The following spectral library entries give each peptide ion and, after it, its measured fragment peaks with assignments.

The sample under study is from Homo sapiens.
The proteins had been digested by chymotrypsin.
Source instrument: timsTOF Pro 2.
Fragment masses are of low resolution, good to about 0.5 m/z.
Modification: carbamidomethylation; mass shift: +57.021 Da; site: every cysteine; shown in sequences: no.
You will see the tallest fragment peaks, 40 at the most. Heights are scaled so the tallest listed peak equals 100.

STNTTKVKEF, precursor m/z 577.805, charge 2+
404.21 [39] [b4]
423.25 [30] [y3]
430.78 [22] [b8^2]
443.26 [21]
469.24 [20]
481.29 [23]
483.79 [38] [y8^2]
486.29 [40]
495.29 [100] [b9^2]
495.79 [26]
504.30 [23] [y4-H2O]
522.31 [35] [y4]
534.31 [23] [y9^2]
539.31 [29]
542.81 [23]
544.33 [36]
554.83 [22]
556.32 [22]
558.31 [23]
559.82 [37]
567.26 [23]
568.82 [70] [prec-H2O^2]
569.32 [40]
569.33 [43]
571.08 [23]
573.72 [35]
574.33 [29]
587.38 [29]
595.64 [23]
650.40 [66] [y5]
657.59 [22]
672.42 [30]
688.37 [25]
732.40 [69] [b7]
751.45 [86] [y6]
752.45 [31] [y6+i]
793.95 [23]
801.46 [37]
860.48 [65] [b8]
966.52 [21] [y8]
How sure: 0.99

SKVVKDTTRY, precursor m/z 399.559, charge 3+
297.22 [6] [b3-H2O]
315.24 [20] [b3]
320.73 [8]
343.22 [9]
354.19 [6]
360.23 [10]
365.24 [17]
377.25 [10]
386.31 [8] [a4]
392.23 [25] [y6^2]
392.74 [12]
393.24 [8]
393.92 [11]
414.30 [12] [b4]
438.21 [6]
439.26 [26] [y3]
441.77 [34] [y7^2]
442.27 [9]
442.29 [8]
482.78 [9]
485.23 [9]
491.30 [37] [y8^2]
491.80 [20]
492.27 [8]
496.28 [7]
531.32 [6]
540.25 [7]
540.30 [53] [y4]
540.74 [13]
541.25 [6]
541.30 [15]
555.34 [6] [y9^2]
588.33 [13]
637.31 [6] [y5-H2O]
655.32 [100] [y5]
656.33 [36] [y5+i]
783.41 [61] [y6]
784.41 [20] [y6+i]
882.47 [9] [y7]
883.47 [15]
How sure: 0.99